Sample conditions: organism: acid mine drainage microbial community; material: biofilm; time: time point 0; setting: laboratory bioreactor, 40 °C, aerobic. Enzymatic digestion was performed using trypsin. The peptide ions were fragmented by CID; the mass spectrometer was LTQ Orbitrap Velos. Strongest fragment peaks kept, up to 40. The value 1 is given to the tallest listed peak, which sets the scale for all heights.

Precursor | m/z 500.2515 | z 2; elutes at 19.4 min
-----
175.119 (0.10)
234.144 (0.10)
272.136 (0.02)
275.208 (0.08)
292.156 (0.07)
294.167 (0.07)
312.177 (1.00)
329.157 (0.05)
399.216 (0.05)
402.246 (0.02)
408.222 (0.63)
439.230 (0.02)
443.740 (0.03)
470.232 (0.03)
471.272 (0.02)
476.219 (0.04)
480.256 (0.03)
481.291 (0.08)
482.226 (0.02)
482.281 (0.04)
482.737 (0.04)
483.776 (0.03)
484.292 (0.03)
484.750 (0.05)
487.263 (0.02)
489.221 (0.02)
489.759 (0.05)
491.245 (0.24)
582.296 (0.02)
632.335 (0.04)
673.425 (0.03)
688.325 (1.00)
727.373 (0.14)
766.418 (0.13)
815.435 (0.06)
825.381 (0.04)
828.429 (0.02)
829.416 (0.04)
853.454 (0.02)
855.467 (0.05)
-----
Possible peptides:
* STIDRN(deam)HR (prob. 0.30)
* anything else (prob. 0.70)
Neutral mass: 998.488 Da
Assigned peaks: y1 175.12; int. DR 272.14; y4^2+ 292.16; y2-H2O 294.17; y2 312.18; prec-H2O^2+ 491.25; b6 688.33; b7 825.38